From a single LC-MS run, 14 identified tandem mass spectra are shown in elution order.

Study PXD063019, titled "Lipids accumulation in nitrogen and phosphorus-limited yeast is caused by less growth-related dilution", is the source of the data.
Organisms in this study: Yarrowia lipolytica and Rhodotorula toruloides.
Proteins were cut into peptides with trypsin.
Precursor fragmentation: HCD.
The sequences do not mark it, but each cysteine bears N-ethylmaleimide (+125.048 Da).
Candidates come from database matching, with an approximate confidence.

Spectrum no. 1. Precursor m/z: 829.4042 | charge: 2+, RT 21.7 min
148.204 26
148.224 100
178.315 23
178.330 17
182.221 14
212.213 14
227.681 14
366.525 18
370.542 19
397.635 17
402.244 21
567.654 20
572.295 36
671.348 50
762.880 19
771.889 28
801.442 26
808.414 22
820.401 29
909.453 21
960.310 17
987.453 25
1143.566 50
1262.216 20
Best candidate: DGLTQPHTHPGDVQR, 90%
Explained intensity: 46%
Protein match: Uncharacterized protein (AAT19DRAFT_10634, A0A2S9ZZC5)
Organism: Rhodotorula toruloides
Neutral mass: 1656.794 Da
Matched peaks:
- y6, 671.35
- y10, 1143.57
- y10(2+), 572.30
- p-H2O(2+), 820.40
- y14(2+), 771.89
- b9, 987.45
- y7, 808.41
- y8, 909.45
- y3, 402.24
- y14-H2O(2+), 762.88

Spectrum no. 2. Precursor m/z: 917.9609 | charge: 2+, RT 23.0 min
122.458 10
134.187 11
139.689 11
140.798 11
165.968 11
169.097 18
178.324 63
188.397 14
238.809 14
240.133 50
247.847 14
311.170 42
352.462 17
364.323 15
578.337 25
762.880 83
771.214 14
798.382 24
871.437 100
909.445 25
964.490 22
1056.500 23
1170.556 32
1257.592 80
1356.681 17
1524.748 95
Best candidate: APAAPAVSNGQPQSQQQR, 90%
Explained intensity: 76%
Neutral mass: 1833.907 Da
Matched peaks:
- y7, 871.44
- y14, 1524.75
- y14(2+), 762.88
- y11, 1257.59
- b3, 240.13
- b4, 311.17
- y10, 1170.56
- p-NH3(2+), 909.45
- b7, 578.34
- y15(2+), 798.38
- y9, 1056.50
- b11, 964.49
- b2, 169.10
- y12, 1356.68

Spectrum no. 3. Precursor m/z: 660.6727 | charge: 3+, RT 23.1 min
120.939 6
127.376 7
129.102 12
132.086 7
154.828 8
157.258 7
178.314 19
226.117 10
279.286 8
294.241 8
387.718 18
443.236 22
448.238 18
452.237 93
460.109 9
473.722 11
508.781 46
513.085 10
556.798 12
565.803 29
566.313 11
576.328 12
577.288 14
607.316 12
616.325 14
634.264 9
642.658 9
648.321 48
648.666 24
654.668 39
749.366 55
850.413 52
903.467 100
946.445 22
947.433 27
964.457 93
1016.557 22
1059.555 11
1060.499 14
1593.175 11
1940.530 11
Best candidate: KPVHGGPTEINTTAETAEK, 99%
Explained intensity: 81%
Neutral mass: 1978.996 Da
Matched peaks:
- b9, 903.47
- y9, 964.46
- b9(2+), 452.24
- y7, 749.37
- y8, 850.41
- y6, 648.32
- b10(2+), 508.78
- p-H2O(3+), 654.67
- b11(2+), 565.80
- y9-NH3, 947.43
- y9-H2O, 946.45
- b10, 1016.56
- b9-H2O(2+), 443.24
- b8(2+), 387.72
- y4, 448.24
- b12(2+), 616.33
- y5, 577.29
- y10-NH3, 1060.50
- b6, 576.33
- y1-H2O, 129.10
- b11-H2O(2+), 556.80
- b12-H2O(2+), 607.32
- y9-H2O(2+), 473.72

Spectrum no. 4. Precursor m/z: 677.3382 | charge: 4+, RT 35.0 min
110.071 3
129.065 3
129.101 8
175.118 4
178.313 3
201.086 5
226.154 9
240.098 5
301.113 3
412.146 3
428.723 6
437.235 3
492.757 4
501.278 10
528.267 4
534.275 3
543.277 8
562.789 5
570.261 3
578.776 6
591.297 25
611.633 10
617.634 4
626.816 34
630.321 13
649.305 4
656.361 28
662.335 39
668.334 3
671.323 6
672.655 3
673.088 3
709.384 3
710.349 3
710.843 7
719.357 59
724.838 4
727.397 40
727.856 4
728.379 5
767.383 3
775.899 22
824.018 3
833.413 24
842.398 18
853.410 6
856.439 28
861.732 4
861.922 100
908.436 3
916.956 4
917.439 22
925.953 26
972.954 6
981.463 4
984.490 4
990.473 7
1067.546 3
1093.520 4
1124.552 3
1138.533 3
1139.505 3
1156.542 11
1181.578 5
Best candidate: KPTSELAEQGDLNAAGGPKPDEPTQR, 99%
Explained intensity: 88%
Protein match: BY PROTMAP: gi|472582264|gb|EMS19960.1| SH3 domain protein [Rhodosporidium toruloides NP11] gi|647399630|emb|CDR44528.1| RHTO0S09e05622g1_1 [Rhodosporidium toruloides] (FGENESH: predicted gene_11.112, A0A0K3CMR4)
Organism: Rhodotorula toruloides
Neutral mass: 2705.324 Da
Matched peaks:
- y17(2+), 861.92
- y14(2+), 719.36
- b7, 727.40
- y13(2+), 662.34
- y12(2+), 626.82
- b6, 656.36
- b8, 856.44
- y18(2+), 925.95
- y11(2+), 591.30
- y16(2+), 833.41
- y15(2+), 775.90
- y18-NH3(2+), 917.44
- y7, 842.40
- y5, 630.32
- b11, 1156.54
- y4, 501.28
- b2, 226.15
- b5, 543.28
- y14-NH3(2+), 710.84
- y19(2+), 990.47
- y17-NH3(2+), 853.41
- b11(2+), 578.78
- b8(2+), 428.72
- AE internal, 201.09
- y10(2+), 562.79
- y11, 1181.58
- y19-H2O(2+), 981.46
- b9, 984.49
- y1, 175.12
- y18(3+), 617.63
- PTSEL internal, 528.27
- b14(2+), 727.86
- y18-H2O(2+), 916.96
- b9(2+), 492.76
- AG internal, 129.07
- y9, 1067.55
- b11-NH3(2+), 570.26
- b7-H2O, 709.38
- y14-H2O(2+), 710.35
- y15-NH3(2+), 767.38
- p-NH3(4+), 673.09
- QGD internal, 301.11
- y9(2+), 534.28
- b11-H2O, 1138.53

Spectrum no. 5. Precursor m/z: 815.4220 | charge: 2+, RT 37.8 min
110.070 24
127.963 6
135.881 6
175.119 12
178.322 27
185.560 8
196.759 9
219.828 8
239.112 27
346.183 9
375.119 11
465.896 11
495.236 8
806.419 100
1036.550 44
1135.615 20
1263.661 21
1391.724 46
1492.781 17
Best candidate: HTGAQVMVTTGGTTLR, 90%
Explained intensity: 77%
Neutral mass: 1628.829 Da
Matched peaks:
- p-H2O(2+), 806.42
- y14, 1391.72
- y10, 1036.55
- b2, 239.11
- H immonium, 110.07
- y12, 1263.66
- y11, 1135.62
- y15, 1492.78
- y1, 175.12
- b5, 495.24

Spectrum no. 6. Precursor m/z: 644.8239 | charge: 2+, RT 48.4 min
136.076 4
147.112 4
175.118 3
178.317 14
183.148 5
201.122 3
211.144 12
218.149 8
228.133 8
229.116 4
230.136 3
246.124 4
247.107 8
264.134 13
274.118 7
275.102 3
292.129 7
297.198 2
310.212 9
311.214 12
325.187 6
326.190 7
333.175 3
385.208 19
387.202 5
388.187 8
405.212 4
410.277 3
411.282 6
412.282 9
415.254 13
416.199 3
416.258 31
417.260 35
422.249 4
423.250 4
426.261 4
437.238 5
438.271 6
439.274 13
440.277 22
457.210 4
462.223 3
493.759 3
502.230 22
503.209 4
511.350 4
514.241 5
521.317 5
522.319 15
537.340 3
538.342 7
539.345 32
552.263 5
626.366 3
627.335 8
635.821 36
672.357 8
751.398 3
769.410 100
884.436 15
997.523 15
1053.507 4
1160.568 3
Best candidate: QYLDPPIEDAK, 99%
Explained intensity: 50%
Neutral mass: 1287.633 Da
Matched peaks:
- y7, 769.41
- p-H2O(2+), 635.82
- b4-H2O, 502.23
- y7(2+), 385.21
- y9, 997.52
- y8, 884.44
- a2, 264.13
- PI internal, 211.14
- y2, 218.15
- y6, 672.36
- b3-NH3, 388.19
- b2-H2O, 274.12
- b2, 292.13
- PPIED internal, 552.26
- PI-CO internal, 183.15
- PPIE internal, 437.24
- b3-H2O, 387.20
- Y immonium, 136.08
- b4-NH3, 503.21
- y1, 147.11
- LD internal, 229.12
- b3, 405.21
- y7-H2O, 751.40
- b2-NH3, 275.10
- y3, 333.18
- y10, 1160.57
- y4, 462.22
- y2-NH3, 201.12

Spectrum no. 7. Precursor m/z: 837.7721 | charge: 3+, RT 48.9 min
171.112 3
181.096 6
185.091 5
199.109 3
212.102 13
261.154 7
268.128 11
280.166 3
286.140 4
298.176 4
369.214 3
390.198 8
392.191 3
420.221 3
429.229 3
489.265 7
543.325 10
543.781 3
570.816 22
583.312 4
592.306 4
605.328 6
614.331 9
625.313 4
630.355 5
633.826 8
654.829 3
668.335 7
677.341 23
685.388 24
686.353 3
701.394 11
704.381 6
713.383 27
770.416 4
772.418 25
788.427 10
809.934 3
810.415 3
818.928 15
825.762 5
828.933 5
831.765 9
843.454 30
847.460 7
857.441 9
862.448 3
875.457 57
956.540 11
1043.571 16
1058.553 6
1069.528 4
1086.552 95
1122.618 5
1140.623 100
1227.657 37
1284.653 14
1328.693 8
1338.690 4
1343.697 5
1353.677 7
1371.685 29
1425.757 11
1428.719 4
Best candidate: RTSVVSASSPNPTSPSLASPVVEGGK, 99%
Explained intensity: 94%
Neutral mass: 2510.294 Da
Matched peaks:
- y12, 1140.62
- b11, 1086.55
- b9, 875.46
- y13, 1227.66
- y9, 843.45
- b14, 1371.69
- y15(2+), 713.38
- y8, 772.42
- y7, 685.39
- b14-H2O(2+), 677.34
- y12(2+), 570.82
- y11, 1043.57
- y17(2+), 818.93
- b13, 1284.65
- PN internal, 212.10
- y15, 1425.76
- b7, 701.39
- PTS-H2O internal, 268.13
- y10, 956.54
- b8, 788.43
- b5, 543.33
- p-H2O(3+), 831.77
- b9-H2O, 857.44
- y13(2+), 614.33
- y4, 390.20
- y14, 1328.69
- b13-H2O(2+), 633.83
- y5, 489.27
- a9, 847.46
- b14-H2O, 1353.68
- y3, 261.15
- y15-H2O(2+), 704.38
- PT-H2O internal, 181.10
- a11, 1058.55
- y13-H2O(2+), 605.33
- b6, 630.36
- a14, 1343.70
- y12-H2O, 1122.62
- SP internal, 185.09
- b11-NH3, 1069.53
- PTS internal, 286.14
- b12(2+), 592.31
- PTSPSL internal, 583.31
- PSL internal, 298.18
- PSL-H2O internal, 280.17
- y18(2+), 862.45
- PT internal, 199.11
- PT-CO internal, 171.11
- PSLA internal, 369.21
- b9-H2O(2+), 429.23
- y17-NH3(2+), 810.42
- b11(2+), 543.78

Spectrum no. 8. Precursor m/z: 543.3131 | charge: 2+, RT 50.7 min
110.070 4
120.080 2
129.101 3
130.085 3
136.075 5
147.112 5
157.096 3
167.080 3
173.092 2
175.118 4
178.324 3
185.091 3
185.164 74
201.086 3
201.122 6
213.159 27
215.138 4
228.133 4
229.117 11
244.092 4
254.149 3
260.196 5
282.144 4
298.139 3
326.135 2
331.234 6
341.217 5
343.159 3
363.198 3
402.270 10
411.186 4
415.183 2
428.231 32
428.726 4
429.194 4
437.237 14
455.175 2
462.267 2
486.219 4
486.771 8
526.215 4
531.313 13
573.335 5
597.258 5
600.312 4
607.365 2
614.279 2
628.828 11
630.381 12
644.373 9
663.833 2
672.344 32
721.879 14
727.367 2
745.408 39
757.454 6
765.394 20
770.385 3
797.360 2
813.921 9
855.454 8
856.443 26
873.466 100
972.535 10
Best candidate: LVQDVEAALK, 99%
Explained intensity: 69%
Protein match: BCS1 N terminal-domain containing protein (FGENESH: predicted gene_3.623, A0A0K3CGN4)
Organism: Rhodotorula toruloides
Neutral mass: 1084.612 Da
Matched peaks:
- y8, 873.47
- a2, 185.16
- y7, 745.41
- y8-H2O(2+), 428.23
- b2, 213.16
- y8-NH3, 856.44
- y8(2+), 437.24
- y5, 531.31
- y6, 630.38
- VE internal, 229.12
- y9, 972.54
- y4, 402.27
- y8-H2O, 855.45
- y9(2+), 486.77
- y3, 331.23
- VE-CO internal, 201.12
- y1, 147.11
- b3, 341.22
- y2, 260.20
- y8-NH3(2+), 428.73
- QD internal, 244.09
- VQ internal, 228.13
- y1-H2O, 129.10
- EA internal, 201.09
- y1-NH3, 130.09
- VQD internal, 343.16
- DVEA internal, 415.18
- EA-CO internal, 173.09

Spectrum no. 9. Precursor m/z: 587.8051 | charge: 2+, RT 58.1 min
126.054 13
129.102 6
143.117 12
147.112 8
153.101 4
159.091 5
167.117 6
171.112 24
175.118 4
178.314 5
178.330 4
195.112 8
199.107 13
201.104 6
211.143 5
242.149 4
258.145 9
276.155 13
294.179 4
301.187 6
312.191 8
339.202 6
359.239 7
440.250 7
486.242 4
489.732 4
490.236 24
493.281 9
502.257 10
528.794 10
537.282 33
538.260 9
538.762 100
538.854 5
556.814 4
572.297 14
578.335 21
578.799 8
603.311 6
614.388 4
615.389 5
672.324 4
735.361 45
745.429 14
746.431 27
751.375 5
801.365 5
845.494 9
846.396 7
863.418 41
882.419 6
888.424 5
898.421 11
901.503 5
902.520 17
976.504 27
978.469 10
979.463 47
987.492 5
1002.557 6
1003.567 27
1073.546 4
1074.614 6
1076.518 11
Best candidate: TPLQYM[+15.9949]LHR, 99%
Explained intensity: 31%
Neutral mass: 1173.596 Da
Matched peaks:
- y5, 735.36
- b7, 863.42
- y8(2+), 537.28
- y7, 976.50
- a2, 171.11
- y4, 572.30
- b2, 199.11
- p-H2O(2+), 578.80
- b3, 312.19
- b4, 440.25
- b7-NH3, 846.40
- b5, 603.31
- PLQ internal, 339.20
- y1, 175.12
- b3-H2O, 294.18
- y8, 1073.55
Probable co-eluting peptide: VATGVMTVLGPK [z=2] - y1 147.11, y3 301.19, y6 614.39, y7 745.43, y10 1002.56

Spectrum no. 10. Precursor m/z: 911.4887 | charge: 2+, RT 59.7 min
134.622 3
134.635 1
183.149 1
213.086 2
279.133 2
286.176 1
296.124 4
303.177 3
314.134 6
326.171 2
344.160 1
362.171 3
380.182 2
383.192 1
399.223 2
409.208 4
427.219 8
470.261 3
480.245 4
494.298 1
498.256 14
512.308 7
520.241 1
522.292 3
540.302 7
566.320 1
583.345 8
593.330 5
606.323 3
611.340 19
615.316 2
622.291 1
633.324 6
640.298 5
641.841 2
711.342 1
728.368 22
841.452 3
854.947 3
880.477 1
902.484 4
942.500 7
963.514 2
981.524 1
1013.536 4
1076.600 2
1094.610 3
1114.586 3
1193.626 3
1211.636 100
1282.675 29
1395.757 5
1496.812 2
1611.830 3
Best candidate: LPDTLAPTATIPAGAEQR, 99%
Explained intensity: 91%
Neutral mass: 1820.963 Da
Matched peaks:
- y12, 1211.64
- y13, 1282.68
- y7, 728.37
- b6, 611.34
- PDTLA internal, 498.26
- b4, 427.22
- a6, 583.35
- y9, 942.50
- a5, 512.31
- b5, 540.30
- PDT internal, 314.13
- y13-NH3(2+), 633.32
- y14, 1395.76
- b6-H2O, 593.33
- PDT-H2O internal, 296.12
- p-H2O(2+), 902.48
- b4-H2O, 409.21
- y10, 1013.54
- y17(2+), 854.95
- y8, 841.45
- y11, 1114.59
- b5-H2O, 522.29
- b11, 1094.61
- y12(2+), 606.32
- y16, 1611.83
- y2, 303.18
- y12-H2O, 1193.63
- PD internal, 213.09
- b11-H2O, 1076.60
- y15, 1496.81
- b3, 326.17
- a4, 399.22
- y13(2+), 641.84
- b10-H2O, 963.51
- b9, 880.48
- b10, 981.52
- TLA internal, 286.18
- a2, 183.15
- y7-NH3, 711.34

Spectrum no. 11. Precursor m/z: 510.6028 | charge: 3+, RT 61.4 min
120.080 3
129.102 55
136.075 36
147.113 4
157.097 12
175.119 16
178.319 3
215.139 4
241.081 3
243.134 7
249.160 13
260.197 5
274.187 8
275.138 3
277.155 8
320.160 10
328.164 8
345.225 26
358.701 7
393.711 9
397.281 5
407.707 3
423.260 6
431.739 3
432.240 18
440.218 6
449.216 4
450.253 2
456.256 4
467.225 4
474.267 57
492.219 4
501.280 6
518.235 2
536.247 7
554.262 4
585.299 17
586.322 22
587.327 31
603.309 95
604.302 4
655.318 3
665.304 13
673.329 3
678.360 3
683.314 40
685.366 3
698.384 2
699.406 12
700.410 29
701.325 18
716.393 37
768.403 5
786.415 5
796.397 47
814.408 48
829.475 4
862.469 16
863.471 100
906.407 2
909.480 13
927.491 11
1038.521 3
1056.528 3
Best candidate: ETVHSFLLEEAVR, 99%
Explained intensity: 52%
Neutral mass: 1528.787 Da
Matched peaks:
- y5, 603.31
- y4, 474.27
- b7, 814.41
- b7-H2O, 796.40
- b6-H2O, 683.31
- y6, 716.39
- y3, 345.23
- b6, 701.33
- y5-H2O, 585.30
- y1, 175.12
- b8-H2O, 909.48
- b8, 927.49
- y2, 274.19
- b5-H2O, 536.25
- y6(2+), 358.70
- LE internal, 243.13
- a7, 786.42
- LE-CO internal, 215.14
- b4-H2O, 449.22
- b5, 554.26
- y4-H2O, 456.26
- y7, 829.48
- b4, 467.23
- b9-H2O, 1038.52
- b9, 1056.53
- F immonium, 120.08
- b7(2+), 407.71
- a6, 673.33
- y6-H2O, 698.38

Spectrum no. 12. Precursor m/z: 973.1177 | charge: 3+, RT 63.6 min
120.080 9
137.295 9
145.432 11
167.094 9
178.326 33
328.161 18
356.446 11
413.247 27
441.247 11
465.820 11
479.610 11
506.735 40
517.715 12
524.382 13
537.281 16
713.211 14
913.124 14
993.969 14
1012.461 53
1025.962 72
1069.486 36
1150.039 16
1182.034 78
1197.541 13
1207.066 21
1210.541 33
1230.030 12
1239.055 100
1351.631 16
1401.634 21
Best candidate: LGGGGVGGPGASPSGFGGFGFGGAPNGTM[+15.9949]HSPR, 90%
Explained intensity: 74%
Neutral mass: 2916.331 Da
Matched peaks:
- y27(2+), 1239.06
- y25(2+), 1182.03
- y21(2+), 1025.96
- y9, 1012.46
- y9(2+), 506.74
- y22(2+), 1069.49
- y26(2+), 1210.54
- a6, 413.25
- y14, 1401.63
- b18-H2O, 1351.63
- y25-CH4SO(2+), 1150.04
- b8-H2O, 537.28
- y21-CH4SO(2+), 993.97
- y12, 1197.54
- b6, 441.25
- F immonium, 120.08

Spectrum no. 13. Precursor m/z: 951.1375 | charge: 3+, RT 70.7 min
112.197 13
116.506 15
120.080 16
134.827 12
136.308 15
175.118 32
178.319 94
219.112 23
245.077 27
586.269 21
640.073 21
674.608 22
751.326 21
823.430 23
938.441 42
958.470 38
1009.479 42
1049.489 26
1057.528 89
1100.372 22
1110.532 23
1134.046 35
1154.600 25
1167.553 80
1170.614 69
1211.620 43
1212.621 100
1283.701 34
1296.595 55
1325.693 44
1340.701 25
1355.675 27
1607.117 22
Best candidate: TLYSHGAEVVILGSQEGTADAAEEYIK, 90%
Explained intensity: 43%
Neutral mass: 2850.391 Da
Matched peaks:
- b10, 1057.53
- y11, 1167.55
- b11, 1170.61
- y12, 1296.60
- y9, 1009.48
- y8, 938.44
- b9, 958.47
- b12, 1283.70
- b13, 1340.70
- y10, 1110.53
- y7, 823.43

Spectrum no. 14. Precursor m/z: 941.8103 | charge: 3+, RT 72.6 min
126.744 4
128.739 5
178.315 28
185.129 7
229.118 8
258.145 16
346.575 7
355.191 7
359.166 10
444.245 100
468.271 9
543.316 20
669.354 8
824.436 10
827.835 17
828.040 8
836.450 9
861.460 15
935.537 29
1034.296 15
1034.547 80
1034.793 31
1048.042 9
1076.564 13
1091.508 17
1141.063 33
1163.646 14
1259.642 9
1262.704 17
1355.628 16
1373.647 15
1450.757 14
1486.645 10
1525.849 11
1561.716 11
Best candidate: SRPPLDVAVVEVGMGGSEDATNVVPAEK, 90%
Explained intensity: 52%
Protein match: FolC protein (AAT19DRAFT_10460, A0A2S9ZYT4)
Organism: Rhodotorula toruloides
Neutral mass: 2822.409 Da
Matched peaks:
- y4, 444.25
- b23(2+), 1141.06
- b9, 935.54
- y5, 543.32
- b12, 1262.70
- b22(2+), 1091.51
- y2-H2O, 258.15
- y14-H2O, 1355.63
- y14, 1373.65
- b11, 1163.65
- b14, 1450.76
- y16, 1561.72
- b8, 836.45
- b9(2+), 468.27
- LD internal, 229.12